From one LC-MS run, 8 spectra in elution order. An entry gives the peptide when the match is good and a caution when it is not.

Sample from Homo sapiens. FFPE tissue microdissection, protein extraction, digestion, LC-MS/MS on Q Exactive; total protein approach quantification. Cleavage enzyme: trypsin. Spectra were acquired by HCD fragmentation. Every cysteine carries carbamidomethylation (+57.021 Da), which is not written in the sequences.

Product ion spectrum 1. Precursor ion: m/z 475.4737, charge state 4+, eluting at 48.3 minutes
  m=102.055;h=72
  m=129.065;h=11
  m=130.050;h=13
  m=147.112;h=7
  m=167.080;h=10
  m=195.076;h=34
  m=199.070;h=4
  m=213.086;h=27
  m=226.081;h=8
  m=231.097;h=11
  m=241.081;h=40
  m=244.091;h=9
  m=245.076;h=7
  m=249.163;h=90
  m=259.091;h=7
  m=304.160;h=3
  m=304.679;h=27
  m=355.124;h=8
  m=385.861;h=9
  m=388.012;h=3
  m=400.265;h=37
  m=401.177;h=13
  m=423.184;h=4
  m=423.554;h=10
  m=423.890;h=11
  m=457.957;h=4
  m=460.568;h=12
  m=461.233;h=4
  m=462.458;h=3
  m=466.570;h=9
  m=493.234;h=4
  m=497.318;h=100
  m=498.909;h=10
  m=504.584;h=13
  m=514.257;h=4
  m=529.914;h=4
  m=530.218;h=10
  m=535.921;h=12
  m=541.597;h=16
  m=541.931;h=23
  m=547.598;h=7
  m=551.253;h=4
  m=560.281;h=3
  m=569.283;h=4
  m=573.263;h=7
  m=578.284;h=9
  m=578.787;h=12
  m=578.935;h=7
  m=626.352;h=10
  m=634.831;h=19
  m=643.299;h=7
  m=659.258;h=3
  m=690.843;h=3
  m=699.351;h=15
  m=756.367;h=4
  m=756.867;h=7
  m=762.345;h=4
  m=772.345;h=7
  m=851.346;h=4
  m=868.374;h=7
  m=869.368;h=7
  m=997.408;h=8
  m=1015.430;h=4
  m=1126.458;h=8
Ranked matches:
1. EEENEIREDEEPPRK [99%]
Protein's organism: Homo sapiens
Peak annotations: 147.11 -> y1 +K, 400.27 -> y3 +PR, 497.32 -> y4 +P, 249.16 -> y4++, 578.28 -> y9++, 385.86 -> y9+++, 634.83 -> y10++ +I, 423.55 -> y10+++, 699.35 -> y11++ +E, 466.57 -> y11+++, 756.37 -> y12++ +N, 504.58 -> y12+++, 547.60 -> y13+++ +E, 259.09 -> b2 +EE, 304.68 -> y5-H2O++, 569.28 -> y9-H2O++, 690.84 -> y11-NH3++, 241.08 -> b2-H2O, 1126.46 -> b9-H2O, 868.37 -> b14-NH3++, 102.06 -> a1, 231.10 -> a2, 226.08 -> internal-EN-H2O, 244.09 -> internal-EN, 245.08 -> internal-ED, 401.18 -> internal-RED, 514.26 -> internal-IRED, 530.22 -> internal-REDE, 423.89 -> y10+++ isotope, 578.79 -> y9++ isotope, 756.87 -> y12++ isotope

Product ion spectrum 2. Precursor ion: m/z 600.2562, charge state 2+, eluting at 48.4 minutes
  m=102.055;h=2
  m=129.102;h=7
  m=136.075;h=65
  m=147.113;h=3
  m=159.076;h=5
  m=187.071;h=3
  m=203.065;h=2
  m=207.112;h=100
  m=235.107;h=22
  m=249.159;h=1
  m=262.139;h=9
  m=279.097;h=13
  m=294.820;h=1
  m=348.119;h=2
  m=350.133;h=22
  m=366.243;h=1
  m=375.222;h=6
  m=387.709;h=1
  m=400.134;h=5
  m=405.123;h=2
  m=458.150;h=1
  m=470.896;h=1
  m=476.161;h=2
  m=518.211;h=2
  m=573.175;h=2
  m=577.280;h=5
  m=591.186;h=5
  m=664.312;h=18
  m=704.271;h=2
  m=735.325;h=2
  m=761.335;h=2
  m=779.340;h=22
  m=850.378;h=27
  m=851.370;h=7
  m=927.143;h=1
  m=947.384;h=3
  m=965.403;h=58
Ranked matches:
1. AYDADSSDIDK [99%]
Protein's organism: Homo sapiens
Peak annotations: 147.11 -> y1 +K, 262.14 -> y2 +D, 375.22 -> y3 +I, 577.28 -> y5 +SD, 664.31 -> y6 +S, 779.34 -> y7 +D, 850.38 -> y8 +A, 965.40 -> y9 +D, 235.11 -> b2 +AY, 350.13 -> b3 +D, 129.10 -> y1-H2O, 761.34 -> y7-H2O, 947.38 -> y9-H2O, 207.11 -> a2, 159.08 -> internal-DA-CO, 187.07 -> internal-DA, 203.07 -> internal-DS, 279.10 -> internal-YD, 405.12 -> internal-DSSD, 136.08 -> imm(Y)

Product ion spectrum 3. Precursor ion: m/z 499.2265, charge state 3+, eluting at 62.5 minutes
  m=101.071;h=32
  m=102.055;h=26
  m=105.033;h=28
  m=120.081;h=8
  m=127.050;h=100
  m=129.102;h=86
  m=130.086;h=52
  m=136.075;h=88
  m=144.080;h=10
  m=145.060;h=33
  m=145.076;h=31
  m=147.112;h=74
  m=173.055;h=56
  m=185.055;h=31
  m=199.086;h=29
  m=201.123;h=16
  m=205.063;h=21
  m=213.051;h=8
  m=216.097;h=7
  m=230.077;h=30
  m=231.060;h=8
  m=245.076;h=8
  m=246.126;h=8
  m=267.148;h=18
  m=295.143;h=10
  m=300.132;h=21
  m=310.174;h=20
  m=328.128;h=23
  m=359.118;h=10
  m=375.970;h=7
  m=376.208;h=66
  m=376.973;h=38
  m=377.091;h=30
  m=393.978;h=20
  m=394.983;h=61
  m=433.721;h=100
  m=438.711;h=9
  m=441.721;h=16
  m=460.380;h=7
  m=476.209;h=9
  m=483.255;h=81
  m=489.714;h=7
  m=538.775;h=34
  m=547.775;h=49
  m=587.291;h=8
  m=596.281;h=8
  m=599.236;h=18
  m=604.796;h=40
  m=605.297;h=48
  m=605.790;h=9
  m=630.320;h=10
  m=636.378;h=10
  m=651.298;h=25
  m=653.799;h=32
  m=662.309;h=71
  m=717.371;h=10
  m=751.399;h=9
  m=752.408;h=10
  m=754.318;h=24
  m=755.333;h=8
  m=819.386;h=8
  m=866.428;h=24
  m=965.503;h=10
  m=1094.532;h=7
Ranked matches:
1. GDN[+0.9840]NEVDDRGLYK [75%]
2. GDNN[+0.9840]EVDDRGLYK [25%]
Positional isomers that this scan does not fully resolve.
Protein's organism: Homo sapiens
Peak annotations (first sequence): 147.11 -> y1 +K, 310.17 -> y2 +Y, 636.38 -> y5 +RGL, 751.40 -> y6 +D, 376.21 -> y6++, 866.43 -> y7 +D, 433.72 -> y7++, 965.50 -> y8 +V, 483.26 -> y8++, 1094.53 -> y9 +E, 547.78 -> y9++, 604.80 -> y10++ +N, 662.31 -> y11++ +N[+0.9840], 173.06 -> b2 +GD, 129.10 -> y1-H2O, 130.09 -> y1-NH3, 538.78 -> y9-H2O++, 596.28 -> y10-NH3++, 653.80 -> y11-NH3++, 145.06 -> a2, 230.08 -> internal-N[+0.9840]N, 231.06 -> internal-DN[+0.9840], 359.12 -> internal-N[+0.9840]NE, 102.06 -> imm(E), 136.08 -> imm(Y), 605.30 -> y10++ isotope

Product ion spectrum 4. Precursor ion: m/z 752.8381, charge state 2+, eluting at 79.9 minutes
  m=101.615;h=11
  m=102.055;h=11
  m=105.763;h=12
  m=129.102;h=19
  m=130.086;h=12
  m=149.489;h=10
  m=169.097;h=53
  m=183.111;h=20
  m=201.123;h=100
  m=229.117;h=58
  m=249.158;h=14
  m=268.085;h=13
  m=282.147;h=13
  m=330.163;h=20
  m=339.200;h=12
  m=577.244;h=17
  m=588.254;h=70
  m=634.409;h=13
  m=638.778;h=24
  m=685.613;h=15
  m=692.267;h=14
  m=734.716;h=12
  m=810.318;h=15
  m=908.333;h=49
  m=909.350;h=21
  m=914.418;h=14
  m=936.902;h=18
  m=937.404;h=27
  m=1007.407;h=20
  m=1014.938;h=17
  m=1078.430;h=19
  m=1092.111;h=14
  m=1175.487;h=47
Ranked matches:
1. DLTPAVTDN[+0.9840]DEADK [90%]
Protein's organism: Homo sapiens
Peak annotations: 577.24 -> y5, 692.27 -> y6 +N[+0.9840], 908.33 -> y8 +TD, 1007.41 -> y9 +V, 1078.43 -> y10 +A, 1175.49 -> y11 +P, 588.25 -> y11++, 638.78 -> y12++ +T, 229.12 -> b2 +DL, 330.16 -> b3 +T, 129.10 -> y1-H2O, 130.09 -> y1-NH3, 201.12 -> a2, 169.10 -> internal-PA, 102.06 -> imm(E)

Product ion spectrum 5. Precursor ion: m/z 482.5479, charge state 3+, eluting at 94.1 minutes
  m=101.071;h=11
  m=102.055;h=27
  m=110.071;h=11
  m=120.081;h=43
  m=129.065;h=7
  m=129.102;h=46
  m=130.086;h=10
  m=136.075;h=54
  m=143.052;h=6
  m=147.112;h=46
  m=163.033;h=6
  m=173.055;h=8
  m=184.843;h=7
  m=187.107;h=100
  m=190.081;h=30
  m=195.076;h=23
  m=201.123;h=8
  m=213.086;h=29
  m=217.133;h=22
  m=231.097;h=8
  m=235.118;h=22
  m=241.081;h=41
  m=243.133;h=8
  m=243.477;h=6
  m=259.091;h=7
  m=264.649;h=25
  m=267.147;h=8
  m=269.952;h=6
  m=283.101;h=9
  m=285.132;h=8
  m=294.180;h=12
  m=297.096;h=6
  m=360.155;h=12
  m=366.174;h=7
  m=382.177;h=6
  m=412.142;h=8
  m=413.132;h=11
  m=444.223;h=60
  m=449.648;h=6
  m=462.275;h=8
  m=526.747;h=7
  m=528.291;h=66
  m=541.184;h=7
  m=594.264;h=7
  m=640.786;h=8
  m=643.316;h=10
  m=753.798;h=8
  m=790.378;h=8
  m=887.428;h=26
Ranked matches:
1. EEN[+0.9840]GQPFDPHFK [70%]
2. EENGQ[+0.9840]PFDPHFK [25%]
Positional isomers that this scan does not fully resolve.
Protein's organism: Homo sapiens
Peak annotations (first sequence): 147.11 -> y1 +K, 294.18 -> y2 +F, 528.29 -> y4 +PH, 264.65 -> y4++, 643.32 -> y5 +D, 790.38 -> y6 +F, 887.43 -> y7 +P, 444.22 -> y7++, 259.09 -> b2 +EE, 129.10 -> y1-H2O, 130.09 -> y1-NH3, 241.08 -> b2-H2O, 413.13 -> b4-H2O, 541.18 -> b5-H2O, 102.06 -> a1, 231.10 -> a2, 173.06 -> internal-N[+0.9840]G, 213.09 -> internal-DP, 235.12 -> internal-PH, 285.13 -> internal-HF, 360.16 -> internal-PFD, 594.26 -> internal-PFDPH, 101.07 -> imm(Q), 110.07 -> imm(H), 120.08 -> imm(F)

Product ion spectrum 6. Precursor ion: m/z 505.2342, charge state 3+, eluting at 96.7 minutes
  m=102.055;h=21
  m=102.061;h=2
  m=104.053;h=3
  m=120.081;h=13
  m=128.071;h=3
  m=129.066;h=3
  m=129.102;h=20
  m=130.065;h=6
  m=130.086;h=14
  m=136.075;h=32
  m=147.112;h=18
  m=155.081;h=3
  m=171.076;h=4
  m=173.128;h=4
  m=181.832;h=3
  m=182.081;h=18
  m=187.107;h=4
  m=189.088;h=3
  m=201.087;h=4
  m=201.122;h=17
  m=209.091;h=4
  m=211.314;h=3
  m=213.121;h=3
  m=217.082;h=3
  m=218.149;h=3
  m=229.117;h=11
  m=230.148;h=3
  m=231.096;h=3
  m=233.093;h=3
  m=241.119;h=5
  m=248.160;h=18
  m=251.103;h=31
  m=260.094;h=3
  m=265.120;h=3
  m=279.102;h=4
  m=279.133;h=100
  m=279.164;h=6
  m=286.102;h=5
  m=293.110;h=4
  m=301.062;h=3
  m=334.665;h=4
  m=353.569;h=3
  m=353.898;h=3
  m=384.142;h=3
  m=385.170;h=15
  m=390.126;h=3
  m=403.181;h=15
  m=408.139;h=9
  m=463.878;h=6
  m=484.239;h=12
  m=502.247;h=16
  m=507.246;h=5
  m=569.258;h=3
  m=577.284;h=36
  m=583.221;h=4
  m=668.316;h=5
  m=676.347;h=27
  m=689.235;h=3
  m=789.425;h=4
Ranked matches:
1. DYESTEIVAEETK [99%]
Protein's organism: Homo sapiens
Peak annotations: 147.11 -> y1 +K, 248.16 -> y2 +T, 577.28 -> y5 +AEE, 676.35 -> y6 +V, 789.43 -> y7 +I, 408.14 -> b3 +DYE, 129.10 -> y1-H2O, 130.09 -> y1-NH3, 230.15 -> y2-H2O, 390.13 -> b3-H2O, 251.10 -> a2, 102.06 -> imm(E), 136.08 -> imm(Y)

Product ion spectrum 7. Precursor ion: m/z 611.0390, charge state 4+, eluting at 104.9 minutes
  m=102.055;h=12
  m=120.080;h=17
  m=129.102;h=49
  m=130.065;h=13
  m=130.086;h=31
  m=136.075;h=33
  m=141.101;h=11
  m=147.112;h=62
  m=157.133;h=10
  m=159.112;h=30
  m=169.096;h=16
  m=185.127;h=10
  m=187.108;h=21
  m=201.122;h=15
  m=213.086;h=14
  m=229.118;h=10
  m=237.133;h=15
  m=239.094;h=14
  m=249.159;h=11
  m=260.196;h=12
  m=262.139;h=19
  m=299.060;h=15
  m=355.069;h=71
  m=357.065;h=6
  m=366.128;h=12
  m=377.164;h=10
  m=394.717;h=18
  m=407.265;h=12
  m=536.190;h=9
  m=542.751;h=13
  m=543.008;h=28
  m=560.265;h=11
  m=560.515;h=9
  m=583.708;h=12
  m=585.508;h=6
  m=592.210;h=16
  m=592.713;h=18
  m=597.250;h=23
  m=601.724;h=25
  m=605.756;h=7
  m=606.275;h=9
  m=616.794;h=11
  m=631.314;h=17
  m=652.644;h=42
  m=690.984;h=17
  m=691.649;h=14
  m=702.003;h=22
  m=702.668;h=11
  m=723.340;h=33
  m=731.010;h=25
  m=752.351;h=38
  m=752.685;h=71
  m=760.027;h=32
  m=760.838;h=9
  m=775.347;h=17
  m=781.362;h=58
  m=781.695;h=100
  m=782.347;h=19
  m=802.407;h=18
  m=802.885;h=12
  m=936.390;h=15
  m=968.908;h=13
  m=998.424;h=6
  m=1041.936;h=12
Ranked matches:
1. VSSPDYPERNRENVM[+15.9949]EDFLK [90%]
Protein's organism: Homo sapiens
Peak annotations: 147.11 -> y1 +K, 260.20 -> y2 +L, 407.27 -> y3 +F, 652.64 -> y15+++, 690.98 -> y16+++ +D, 723.34 -> y17+++ +P, 752.35 -> y18+++ +S, 781.36 -> y19+++ +S, 187.11 -> b2 +VS, 129.10 -> y1-H2O, 130.09 -> y1-NH3, 169.10 -> b2-H2O, 159.11 -> a2, 102.06 -> imm(E), 120.08 -> imm(F), 136.08 -> imm(Y), 752.69 -> y18+++ isotope, 781.70 -> y19+++ isotope

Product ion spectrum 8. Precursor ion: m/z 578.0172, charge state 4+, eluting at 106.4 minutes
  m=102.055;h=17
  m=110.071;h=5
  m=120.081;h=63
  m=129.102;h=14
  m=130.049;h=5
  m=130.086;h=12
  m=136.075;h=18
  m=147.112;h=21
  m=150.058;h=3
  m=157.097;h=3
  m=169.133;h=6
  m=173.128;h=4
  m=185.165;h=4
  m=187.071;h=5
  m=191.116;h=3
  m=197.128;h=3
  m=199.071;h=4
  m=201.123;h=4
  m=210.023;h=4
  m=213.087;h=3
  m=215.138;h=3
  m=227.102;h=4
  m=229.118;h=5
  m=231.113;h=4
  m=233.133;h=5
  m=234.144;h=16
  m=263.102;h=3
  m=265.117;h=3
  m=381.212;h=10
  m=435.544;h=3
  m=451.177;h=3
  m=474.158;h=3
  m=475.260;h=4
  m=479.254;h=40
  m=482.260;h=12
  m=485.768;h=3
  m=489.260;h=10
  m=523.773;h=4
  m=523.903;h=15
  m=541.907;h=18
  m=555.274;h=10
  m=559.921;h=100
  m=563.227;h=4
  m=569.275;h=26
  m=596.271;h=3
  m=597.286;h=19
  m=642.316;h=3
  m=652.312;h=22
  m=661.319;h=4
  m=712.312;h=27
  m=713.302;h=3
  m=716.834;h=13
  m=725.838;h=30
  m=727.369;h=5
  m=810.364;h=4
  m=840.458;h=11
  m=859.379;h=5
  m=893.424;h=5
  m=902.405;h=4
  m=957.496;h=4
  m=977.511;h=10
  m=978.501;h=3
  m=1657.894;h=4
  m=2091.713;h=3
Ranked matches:
1. IARQEELHCPSEFDDTFSK [99%]
Protein's organism: Homo sapiens
Peak annotations: 147.11 -> y1 +K, 234.14 -> y2 +S, 381.21 -> y3 +F, 482.26 -> y4 +T, 597.29 -> y5 +D, 712.31 -> y6 +D, 859.38 -> y7 +F, 727.37 -> b6, 840.46 -> b7 +L, 977.51 -> b8 +H, 489.26 -> b8++, 569.28 -> b9++ +C, 661.32 -> b11++ +PS, 725.84 -> b12++ +E, 129.10 -> y1-H2O, 130.09 -> y1-NH3, 652.31 -> b11-H2O++, 716.83 -> b12-H2O++, 263.10 -> internal-FD, 102.06 -> imm(E), 110.07 -> imm(H), 120.08 -> imm(F)